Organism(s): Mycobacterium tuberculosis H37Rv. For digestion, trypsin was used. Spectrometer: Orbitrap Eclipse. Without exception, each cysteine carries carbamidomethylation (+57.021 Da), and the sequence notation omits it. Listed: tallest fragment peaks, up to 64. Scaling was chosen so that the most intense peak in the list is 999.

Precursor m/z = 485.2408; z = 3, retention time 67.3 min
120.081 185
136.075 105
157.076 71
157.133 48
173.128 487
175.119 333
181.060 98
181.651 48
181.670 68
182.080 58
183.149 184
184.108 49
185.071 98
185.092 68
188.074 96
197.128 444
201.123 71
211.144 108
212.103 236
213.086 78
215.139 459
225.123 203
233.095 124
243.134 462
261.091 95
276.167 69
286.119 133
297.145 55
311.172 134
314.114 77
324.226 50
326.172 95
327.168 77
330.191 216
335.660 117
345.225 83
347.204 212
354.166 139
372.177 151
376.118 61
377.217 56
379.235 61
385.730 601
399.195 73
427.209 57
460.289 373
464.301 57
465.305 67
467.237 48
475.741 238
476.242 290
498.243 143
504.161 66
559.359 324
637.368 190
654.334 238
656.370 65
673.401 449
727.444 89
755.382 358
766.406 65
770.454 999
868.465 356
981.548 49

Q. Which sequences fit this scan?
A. MEDPILTGVAHDR
Confidence: 99%

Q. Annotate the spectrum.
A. 175.119 is y1+, 427.209 is y3+, 498.243 is y4+, 654.334 is y6+, 755.382 is y7+, 868.465 is y8+, 981.548 is y9+, 261.091 is b2+, 376.118 is b3+, 233.095 is a2+
Likely co-fragmented peptide: SIPNVLATR/2 at m/z 485.79, with 201.123 is b2+, 276.167 is y2+, 347.204 is y3+, 460.289 is y4+, 559.359 is y5+, 673.401 is y6+, 770.454 is y7+